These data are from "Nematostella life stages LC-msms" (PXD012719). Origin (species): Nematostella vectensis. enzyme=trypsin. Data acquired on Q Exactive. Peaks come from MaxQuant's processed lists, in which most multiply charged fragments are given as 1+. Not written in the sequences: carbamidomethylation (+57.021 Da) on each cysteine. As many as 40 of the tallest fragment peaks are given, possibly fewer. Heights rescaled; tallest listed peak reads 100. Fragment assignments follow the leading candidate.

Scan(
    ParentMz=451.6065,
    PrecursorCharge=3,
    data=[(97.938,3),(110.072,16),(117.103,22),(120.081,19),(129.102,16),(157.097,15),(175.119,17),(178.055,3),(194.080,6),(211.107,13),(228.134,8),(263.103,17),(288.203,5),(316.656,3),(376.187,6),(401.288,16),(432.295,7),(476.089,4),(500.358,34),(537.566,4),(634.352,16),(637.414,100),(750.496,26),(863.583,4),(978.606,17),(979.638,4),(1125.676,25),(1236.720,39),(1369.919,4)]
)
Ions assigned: 637.414 y5 | 1236.720 y10-NH3 | 500.358 y4 | 750.496 y6 | 1125.676 y9 | 120.081 imm(F) | 175.119 y1 | 978.606 y8 | 263.103 int(FD) | 110.072 imm(H) | 401.288 y3 | 211.107 b2-NH3 | 228.134 b2 | 432.295 y7^2 | 376.187 int(FDL) | 288.203 y2 | 863.583 y7
Possible sequences:
* VQFDLLHVLLR, very high, 99%
PTMs: none
Molecular formula: C64H105N17O15
Monoisotopic mass: 1351.7976 Da
Precursor mass error: +0.0 ppm
Explained intensity: 79%
Protein match: DNA polymerase (NEMVEDRAFT_v1g233970, A7RH52)
Organism: Nematostella vectensis